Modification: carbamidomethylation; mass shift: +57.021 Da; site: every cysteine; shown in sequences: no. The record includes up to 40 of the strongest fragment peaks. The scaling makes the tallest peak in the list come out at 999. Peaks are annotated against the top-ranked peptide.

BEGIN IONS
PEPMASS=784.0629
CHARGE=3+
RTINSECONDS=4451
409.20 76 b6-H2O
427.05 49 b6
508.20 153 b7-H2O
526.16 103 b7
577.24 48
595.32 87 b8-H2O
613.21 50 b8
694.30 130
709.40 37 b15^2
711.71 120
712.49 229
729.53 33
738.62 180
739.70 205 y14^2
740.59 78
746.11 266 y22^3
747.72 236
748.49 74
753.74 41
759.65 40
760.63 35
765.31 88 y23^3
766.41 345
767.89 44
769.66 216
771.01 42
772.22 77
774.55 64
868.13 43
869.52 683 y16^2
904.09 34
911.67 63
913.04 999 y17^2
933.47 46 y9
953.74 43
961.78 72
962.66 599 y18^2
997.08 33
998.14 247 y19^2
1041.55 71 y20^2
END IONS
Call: GGPGSAVSPYPSFNVSSDVAALHK[+6.0201] (90%)
Modified residues: a heavy SILAC label on K24
Theoretical neutral mass: 2349.1697 Da
Matched intensity: 62%
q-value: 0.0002
Order not fixed by the main ion series: P3-G4, P9-Y10, P11-V15, S16-K24

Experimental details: The material is from Mus musculus. Conditions of this sample: strain: TtT/GF; material: cultured cells; silac mix: vehicle (light) and SB431542 TGFβ receptor I inhibitor (heavy); fraction: fraction 16. Peptides were produced with trypsin as the protease. Mass spectrometer used: LTQ Orbitrap. Expect fragment mass errors of up to 0.5 m/z.